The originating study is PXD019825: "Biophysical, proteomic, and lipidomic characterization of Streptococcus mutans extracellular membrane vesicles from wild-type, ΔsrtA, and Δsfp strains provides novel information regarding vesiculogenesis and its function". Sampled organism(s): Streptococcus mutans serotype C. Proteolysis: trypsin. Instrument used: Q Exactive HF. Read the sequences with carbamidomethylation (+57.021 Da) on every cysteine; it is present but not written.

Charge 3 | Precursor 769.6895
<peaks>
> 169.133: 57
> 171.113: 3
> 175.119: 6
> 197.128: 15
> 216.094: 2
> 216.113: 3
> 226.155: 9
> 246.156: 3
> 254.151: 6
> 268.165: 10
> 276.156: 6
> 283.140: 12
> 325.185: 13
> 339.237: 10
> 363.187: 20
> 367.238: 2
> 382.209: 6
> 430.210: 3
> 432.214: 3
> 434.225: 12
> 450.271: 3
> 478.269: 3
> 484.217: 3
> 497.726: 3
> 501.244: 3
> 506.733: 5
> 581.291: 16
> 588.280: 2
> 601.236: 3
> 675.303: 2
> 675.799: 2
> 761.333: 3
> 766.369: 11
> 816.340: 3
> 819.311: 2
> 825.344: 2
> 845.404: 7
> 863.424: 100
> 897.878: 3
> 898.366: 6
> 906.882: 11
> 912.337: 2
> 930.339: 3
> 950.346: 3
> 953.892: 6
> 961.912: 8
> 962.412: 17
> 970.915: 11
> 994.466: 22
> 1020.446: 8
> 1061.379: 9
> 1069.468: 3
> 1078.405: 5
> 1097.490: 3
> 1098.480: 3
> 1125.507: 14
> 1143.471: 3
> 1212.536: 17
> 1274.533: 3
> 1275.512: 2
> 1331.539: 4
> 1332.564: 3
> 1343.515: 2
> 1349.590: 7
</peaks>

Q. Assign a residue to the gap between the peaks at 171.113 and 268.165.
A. The spacing of 97.052 matches proline (P), whose residue mass is 97.053.

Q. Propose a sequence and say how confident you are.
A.
1. LGPVQYEGNHSMMPGQFASEK, probability 99%

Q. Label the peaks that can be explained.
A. y2 +EK at 276.156; y3 +S at 363.187; y4 +A at 434.225; y5 +F at 581.291; y7 +GQ at 766.369; y8 +P at 863.424; y8^2 at 432.214; y9 +M at 994.466; y10 +M at 1125.507; y11 +S at 1212.536; y12 +H at 1349.590; y12^2 at 675.303; y15^2 +EGN at 825.344; y16^2 +Y at 906.882; y17^2 +Q at 970.915; y18^2 +V at 1020.446; y20^2 +GP at 1097.490; b2 +LG at 171.113; b3 +P at 268.165; b4 +V at 367.238; y8-H2O at 845.404; y12-NH3 at 1332.564; y15-H2O^2 at 816.340; y16-H2O^2 at 897.878; y16-NH3^2 at 898.366; y17-H2O^2 at 961.912; y17-NH3^2 at 962.412; b5-NH3 at 478.269; a4 at 339.237; int PV-CO at 169.133; int PV at 197.128; int GPV at 254.151; int PGQ at 283.140; int PVQ at 325.185; int GPVQ at 382.209; int PGQF at 430.210; int PGQFA at 501.244; int PGQFAS at 588.280; y12^2 13C at 675.799

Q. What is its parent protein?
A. ATP-dependent zinc metalloprotease FtsH (ftsH, Q8DWM7), residues 545 to 565.

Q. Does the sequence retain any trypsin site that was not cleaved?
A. No, none.